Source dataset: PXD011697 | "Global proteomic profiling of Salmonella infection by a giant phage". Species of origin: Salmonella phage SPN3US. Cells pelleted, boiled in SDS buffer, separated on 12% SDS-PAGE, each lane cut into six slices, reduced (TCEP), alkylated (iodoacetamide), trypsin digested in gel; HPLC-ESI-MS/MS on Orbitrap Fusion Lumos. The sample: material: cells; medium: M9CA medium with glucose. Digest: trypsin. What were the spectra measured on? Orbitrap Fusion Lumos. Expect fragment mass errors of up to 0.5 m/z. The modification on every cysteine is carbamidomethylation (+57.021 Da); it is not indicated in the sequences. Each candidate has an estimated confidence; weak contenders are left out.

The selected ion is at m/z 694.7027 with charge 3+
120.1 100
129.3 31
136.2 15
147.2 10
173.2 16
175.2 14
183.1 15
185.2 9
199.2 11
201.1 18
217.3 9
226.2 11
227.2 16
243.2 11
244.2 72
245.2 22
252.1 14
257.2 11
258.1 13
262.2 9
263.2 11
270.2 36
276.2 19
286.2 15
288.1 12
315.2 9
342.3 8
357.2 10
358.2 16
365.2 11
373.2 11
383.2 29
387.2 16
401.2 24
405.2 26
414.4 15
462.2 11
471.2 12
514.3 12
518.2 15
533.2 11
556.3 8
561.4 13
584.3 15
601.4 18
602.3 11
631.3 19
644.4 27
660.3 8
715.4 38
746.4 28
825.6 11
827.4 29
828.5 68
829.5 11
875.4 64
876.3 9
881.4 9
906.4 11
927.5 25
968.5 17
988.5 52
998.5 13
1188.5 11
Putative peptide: FN[Deamidated]GLYGDIFKVPEPFIPK, probability 65%
Annotated peaks: 120.1 = imm. F; 129.3 = y1-H2O; 136.2 = imm. Y; 147.2 = y1; 226.2 = y2-H2O; 227.2 = y2-NH3; 244.2 = y2; 263.2 = b2; 357.2 = y3; 414.4 = y7++; 584.3 = y5-NH3; 601.4 = y5 or y10++; 715.4 = y12++; 825.6 = y14++; 827.4 = y7; 881.4 = b8; 968.5 = b17++ or y17++